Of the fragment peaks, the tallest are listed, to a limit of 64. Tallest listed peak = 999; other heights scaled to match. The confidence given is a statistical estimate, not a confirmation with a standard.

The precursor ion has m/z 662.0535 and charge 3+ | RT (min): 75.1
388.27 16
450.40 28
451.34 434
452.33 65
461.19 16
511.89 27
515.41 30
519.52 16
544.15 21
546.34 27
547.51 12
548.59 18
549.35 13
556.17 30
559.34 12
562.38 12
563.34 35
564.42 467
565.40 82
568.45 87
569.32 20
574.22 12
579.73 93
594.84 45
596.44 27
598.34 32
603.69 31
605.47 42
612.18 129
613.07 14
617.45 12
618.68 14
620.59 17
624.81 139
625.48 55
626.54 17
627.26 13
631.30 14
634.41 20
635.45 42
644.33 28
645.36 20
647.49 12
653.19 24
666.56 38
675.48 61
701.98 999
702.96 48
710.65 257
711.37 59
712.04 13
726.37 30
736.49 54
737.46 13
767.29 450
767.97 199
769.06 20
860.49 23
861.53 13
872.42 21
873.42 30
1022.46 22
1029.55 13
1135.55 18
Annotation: 451.34 y1, 564.42 y2, 635.45 y3, 736.49 y4, 1022.46 b7, 511.89 b7^2+, 568.45 b8^2+, 624.81 b9^2+, 675.48 b10^2+, 710.65 b11^2+, 767.29 b12^2+, 701.98 b11-18^2+, 452.33 y1 13C, 565.40 y2 13C, 737.46 y4 13C
Top candidate: [TMTpro]-GSISEDELITAIK[TMTpro] (high, 99%)
Formula: C75[13C]14H152N16[15N]4O29 | Error: +0.1 ppm | Share of listed intensity explained: 68% | Backbone bonds with an ion: 6 of 12 | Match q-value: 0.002 | Protein match: Reticulon-1 (RTN1, Q16799) | Position in protein: 349-361 | Organism: Homo sapiens | Observed mass: 1983.139 Da | Residues the ladder does not order: G1-E7

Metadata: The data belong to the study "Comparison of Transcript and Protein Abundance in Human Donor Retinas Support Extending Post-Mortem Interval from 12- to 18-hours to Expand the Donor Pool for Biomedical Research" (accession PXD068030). Source organism: Homo sapiens. Recorded for this sample: material: retina (macular punch inferior to fovea); mixed in multiplex: post-mortem interval 12 h and 18 h, 7 donors; fraction: high pH fraction 22% acetonitrile. Enzyme used for proteolysis: trypsin. Instrument used: Orbitrap Eclipse. Fragmentation used: CID. Low-resolution MS/MS; allow 0.5 m/z on fragment masses.